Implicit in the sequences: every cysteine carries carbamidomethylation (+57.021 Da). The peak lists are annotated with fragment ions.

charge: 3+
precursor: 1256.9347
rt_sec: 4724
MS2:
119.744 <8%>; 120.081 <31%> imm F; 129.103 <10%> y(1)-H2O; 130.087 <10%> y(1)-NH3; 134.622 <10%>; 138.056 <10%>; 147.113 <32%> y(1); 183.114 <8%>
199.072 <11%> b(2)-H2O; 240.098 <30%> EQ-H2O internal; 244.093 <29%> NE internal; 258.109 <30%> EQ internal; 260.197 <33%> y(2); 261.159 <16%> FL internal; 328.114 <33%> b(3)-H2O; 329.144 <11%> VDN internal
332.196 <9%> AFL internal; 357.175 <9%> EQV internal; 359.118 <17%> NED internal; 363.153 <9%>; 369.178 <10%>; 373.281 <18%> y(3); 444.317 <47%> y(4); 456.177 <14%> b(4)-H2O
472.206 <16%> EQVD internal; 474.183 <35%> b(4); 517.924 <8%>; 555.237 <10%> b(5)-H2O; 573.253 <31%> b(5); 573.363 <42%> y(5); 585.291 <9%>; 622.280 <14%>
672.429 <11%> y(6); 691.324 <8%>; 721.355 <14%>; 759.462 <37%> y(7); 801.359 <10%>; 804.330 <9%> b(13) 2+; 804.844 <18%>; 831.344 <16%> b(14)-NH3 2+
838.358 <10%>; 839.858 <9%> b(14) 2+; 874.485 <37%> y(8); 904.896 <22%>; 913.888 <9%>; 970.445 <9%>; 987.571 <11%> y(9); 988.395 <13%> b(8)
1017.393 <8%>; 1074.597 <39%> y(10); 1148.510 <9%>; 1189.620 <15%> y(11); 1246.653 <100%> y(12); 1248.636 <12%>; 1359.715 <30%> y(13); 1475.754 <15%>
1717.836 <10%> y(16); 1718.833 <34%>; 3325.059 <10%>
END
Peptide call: DTEQVDNWM[Oxidation]SKQEAFLLNEDLGDSLDSVEALLK, 99%
Mods: oxidation on M9 | Error: +2.6 ppm | Bond coverage: 19 of 32 | Organism: Homo sapiens | Precursor neutral mass: 3767.782 Da | Order not fixed by the main ion series: D1-Q4, D6-W8, M9-E13, F15-L17, N18-D20

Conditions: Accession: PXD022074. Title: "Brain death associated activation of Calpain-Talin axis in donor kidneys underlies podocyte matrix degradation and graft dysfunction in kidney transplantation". Sample species: Homo sapiens. Experimental condition: run type: fraction series; material: kidney cortex biopsy, pooled; fraction: gel slice 04. Proteolysis: trypsin. Acquisition instrument: Q Exactive HF.